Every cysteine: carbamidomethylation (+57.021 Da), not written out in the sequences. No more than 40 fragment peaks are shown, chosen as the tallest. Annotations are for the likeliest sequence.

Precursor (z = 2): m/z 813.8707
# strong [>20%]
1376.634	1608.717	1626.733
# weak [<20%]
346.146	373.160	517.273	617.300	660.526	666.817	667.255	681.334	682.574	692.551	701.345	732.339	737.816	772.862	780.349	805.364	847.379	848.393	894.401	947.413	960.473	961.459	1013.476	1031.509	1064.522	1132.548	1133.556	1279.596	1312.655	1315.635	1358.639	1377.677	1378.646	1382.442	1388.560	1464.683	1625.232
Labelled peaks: y12 1376.634, parent 1626.733, y12-H2O 1358.639, y8 960.473, y7 847.379, y9 1031.509, parent-NH3 2+ 805.364, y13 2+ 732.339, y11 1279.596, y4 517.273, y10 1132.548, b7 780.349, b8 894.401
Match: YSPM(ox)TAINTDNVER
Reliability: high
Chemical formula: C67H107N19O26S; Calculated mass: 1625.7355 Da; Mass error: -5.3 ppm; Bonds covered: 9 of 13; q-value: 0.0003; Precursor neutral mass: 1625.727 Da; Residues whose order the peaks leave open: T9-D10, N11-R14

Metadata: The proteins underwent trypsin digestion. Instrument | timsTOF Pro.